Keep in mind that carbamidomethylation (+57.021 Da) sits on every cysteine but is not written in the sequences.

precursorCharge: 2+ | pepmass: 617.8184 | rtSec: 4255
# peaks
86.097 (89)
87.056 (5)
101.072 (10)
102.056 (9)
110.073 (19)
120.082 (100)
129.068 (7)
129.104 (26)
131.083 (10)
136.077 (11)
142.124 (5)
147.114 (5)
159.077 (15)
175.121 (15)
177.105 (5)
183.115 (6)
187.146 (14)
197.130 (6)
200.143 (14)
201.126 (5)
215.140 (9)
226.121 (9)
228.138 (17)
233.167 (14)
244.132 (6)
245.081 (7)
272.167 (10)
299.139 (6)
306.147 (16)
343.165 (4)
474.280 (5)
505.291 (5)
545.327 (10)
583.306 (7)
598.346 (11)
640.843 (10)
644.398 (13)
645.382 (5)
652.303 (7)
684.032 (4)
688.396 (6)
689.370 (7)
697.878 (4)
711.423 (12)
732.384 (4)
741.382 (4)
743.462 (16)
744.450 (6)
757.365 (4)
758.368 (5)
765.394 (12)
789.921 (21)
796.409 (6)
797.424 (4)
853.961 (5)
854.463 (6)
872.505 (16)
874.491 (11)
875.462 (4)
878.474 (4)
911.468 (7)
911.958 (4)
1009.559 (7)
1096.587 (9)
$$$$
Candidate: GSDTYIYIFR, fair, 65%
Peaks accounted for:
120.08  F immonium
86.10  L/I immonium
175.12  y1
711.42  y5
136.08  Y immonium
874.49  y6
598.35  y4

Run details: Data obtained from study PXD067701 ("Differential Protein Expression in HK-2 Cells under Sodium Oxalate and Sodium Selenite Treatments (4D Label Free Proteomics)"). Species: Homo sapiens. Sample conditions: strain: HK-2; material: cells; treatment: sodium oxalate. Protein cleavage by trypsin. Acquisition: HCD on Q Exactive.